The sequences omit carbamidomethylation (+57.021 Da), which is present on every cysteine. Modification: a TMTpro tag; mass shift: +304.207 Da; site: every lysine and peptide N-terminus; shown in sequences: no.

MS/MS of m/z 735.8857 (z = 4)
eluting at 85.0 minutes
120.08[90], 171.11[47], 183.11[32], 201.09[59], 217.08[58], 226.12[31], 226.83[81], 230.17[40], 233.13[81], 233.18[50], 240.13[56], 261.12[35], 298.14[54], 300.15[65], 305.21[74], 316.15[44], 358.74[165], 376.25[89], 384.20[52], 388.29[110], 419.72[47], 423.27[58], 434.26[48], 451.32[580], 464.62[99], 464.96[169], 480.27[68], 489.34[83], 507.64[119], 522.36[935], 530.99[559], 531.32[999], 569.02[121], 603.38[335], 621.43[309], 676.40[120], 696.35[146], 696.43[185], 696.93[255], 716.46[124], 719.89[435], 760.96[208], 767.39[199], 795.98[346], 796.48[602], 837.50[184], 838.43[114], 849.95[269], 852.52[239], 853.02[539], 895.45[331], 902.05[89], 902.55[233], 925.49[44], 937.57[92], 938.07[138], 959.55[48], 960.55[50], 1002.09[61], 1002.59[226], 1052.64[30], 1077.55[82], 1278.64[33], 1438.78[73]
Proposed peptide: EFDAAGISFPYPQMDVNFKR (90%)
PTMs: only the fixed ones; Error: -0.0 ppm; Bonds covered: 7 of 19; Neutral mass: 2939.514 Da; Order not fixed by the main ion series: F2-D3, I7-F9, P10-Y11, P12-R20
Peak assignments: immonium F 120.08 | whole tag 305.21 | b(1) 434.26 | y(9)(3+) 480.27 | b(3) 696.35 | y(9)(2+) 719.89 | b(4) 767.39 | b(5) 838.43 | y(11)(2+) 849.95 | b(6) 895.45 | b(8)-H2O 1077.55 | y(9) 1438.78
Another precursor seems to contribute: ALNLQDKQAIVAEVSEVAK [z=4] - y(1) 451.32 | b(2) 489.34 | y(2) 522.36 | b(3) 603.38 | y(3) 621.43 | b(4) 716.46 | y(5) 837.50 | b(6) 959.55

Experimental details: Proteins were proteolysed with trypsin. Analysis was carried out on Orbitrap Fusion Lumos.